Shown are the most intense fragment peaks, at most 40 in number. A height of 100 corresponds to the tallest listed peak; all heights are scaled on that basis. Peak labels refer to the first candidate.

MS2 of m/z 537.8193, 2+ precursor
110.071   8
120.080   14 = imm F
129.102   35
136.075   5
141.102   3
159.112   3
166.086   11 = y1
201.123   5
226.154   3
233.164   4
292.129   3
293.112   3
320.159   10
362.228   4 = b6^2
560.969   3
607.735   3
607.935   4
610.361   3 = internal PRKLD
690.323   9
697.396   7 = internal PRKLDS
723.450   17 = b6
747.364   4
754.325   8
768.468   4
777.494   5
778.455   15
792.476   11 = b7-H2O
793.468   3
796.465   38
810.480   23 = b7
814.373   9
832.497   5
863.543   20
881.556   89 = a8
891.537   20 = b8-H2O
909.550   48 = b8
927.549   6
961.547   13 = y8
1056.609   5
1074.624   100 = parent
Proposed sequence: LPRKLDSVF
P(correct): 98%
Modifications: none | Monoisotopic mass: 1073.6233 Da | Precursor mass error: +0.7 ppm | Cleavages seen: 4 of 8 | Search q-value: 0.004 | Measured neutral mass: 1073.624 Da | Order taken from the database: P2-D6

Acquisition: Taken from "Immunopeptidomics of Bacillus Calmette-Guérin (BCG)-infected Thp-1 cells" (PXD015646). Recorded for this sample: organism: Homo sapiens infected with Mycobacterium bovis BCG; strain: THP-1; material: macrophage-like cells (PMA-differentiated); treatment: infection with BCG-GFP; extract: HLA class I-bound peptides (W6/32 immunoprecipitation); fraction: pooled even HPLC fractions. No protease was added before measurement. Measurements were performed with Orbitrap Fusion Lumos as the instrument.